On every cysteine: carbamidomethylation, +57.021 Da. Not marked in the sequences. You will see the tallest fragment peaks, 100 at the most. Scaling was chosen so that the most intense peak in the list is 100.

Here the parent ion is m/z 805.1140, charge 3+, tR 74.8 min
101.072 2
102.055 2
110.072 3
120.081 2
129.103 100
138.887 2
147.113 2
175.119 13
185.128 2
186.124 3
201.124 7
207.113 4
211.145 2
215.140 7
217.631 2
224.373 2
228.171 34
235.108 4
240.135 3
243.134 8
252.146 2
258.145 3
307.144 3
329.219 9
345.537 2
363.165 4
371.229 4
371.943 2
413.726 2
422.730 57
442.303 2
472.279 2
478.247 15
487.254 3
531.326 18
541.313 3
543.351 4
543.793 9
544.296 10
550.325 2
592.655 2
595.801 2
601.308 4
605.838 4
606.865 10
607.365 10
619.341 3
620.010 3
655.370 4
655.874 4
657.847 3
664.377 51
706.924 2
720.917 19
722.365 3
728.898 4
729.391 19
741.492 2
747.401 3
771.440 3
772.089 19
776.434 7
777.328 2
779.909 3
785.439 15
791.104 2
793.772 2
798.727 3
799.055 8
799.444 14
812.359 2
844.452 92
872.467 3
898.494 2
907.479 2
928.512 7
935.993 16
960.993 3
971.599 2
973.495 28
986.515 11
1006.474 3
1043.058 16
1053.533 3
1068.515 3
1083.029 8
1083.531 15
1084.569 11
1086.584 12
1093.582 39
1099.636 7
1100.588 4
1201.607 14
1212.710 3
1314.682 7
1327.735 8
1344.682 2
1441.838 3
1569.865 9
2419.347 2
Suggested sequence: VKTLTGKEIEIDIEPTDKVER
Reliability: 0.99
Lower-ranked matches: none
Modifications: none
Formula: C105H181N27O37
Calculated monoisotopic mass: 2412.3112 Da
Precursor mass error: +3.7 ppm
Source protein: Ubiquitin-like protein NEDD8 (NEDD8, Q15843)
Annotation: 102.06 imm. E, 175.12 y1+, 186.12 int. GK, 211.15 b2-NH3+, 215.14 int. TL, 228.17 b2+, 240.14 int. KE-H2O, 243.13 int. EI, 258.15 int. KE, 329.22 b3+, 371.23 int. KEI, 413.73 y7-H2O++, 422.73 y7++, 442.30 b4+, 478.25 y8-H2O++, 487.25 y8++, 531.33 y4+, 541.31 b10-H2O++, 543.35 b5+, 543.79 y9++, 544.30 y9++ M+1, 550.33 b10++, 601.31 y10++, 606.87 b11++, 607.37 b11++ M+1, 655.37 b12-H2O++, 655.87 b12-H2O++ M+1, 657.85 y11++, 664.38 b12++, 720.92 b13++, 722.37 y12++, 729.39 y6-H2O+, 747.40 y6+, 772.09 y20+++, 776.43 b14-H2O++, 785.44 b14++, 799.44 prec-NH3+++, 844.45 y7+, 907.48 y15++, 935.99 y16++, 973.50 y8+, 986.52 y17++, 1043.06 y18++, 1084.57 y19-H2O++, 1086.58 y9+, 1093.58 y19++, 1099.64 b10+, 1201.61 y10+, 1212.71 b11+, 1314.68 y11+, 1327.74 b12+, 1569.87 b14+

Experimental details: The sample is from Homo sapiens. Experimental condition: strain: K562; material: cytoplasmic fraction; extract: total protein; method: nanoLC-MS/MS Q Exactive Plus, data-dependent; fraction: unfractionated. The protease here was trypsin. Note that fragmentation was by HCD.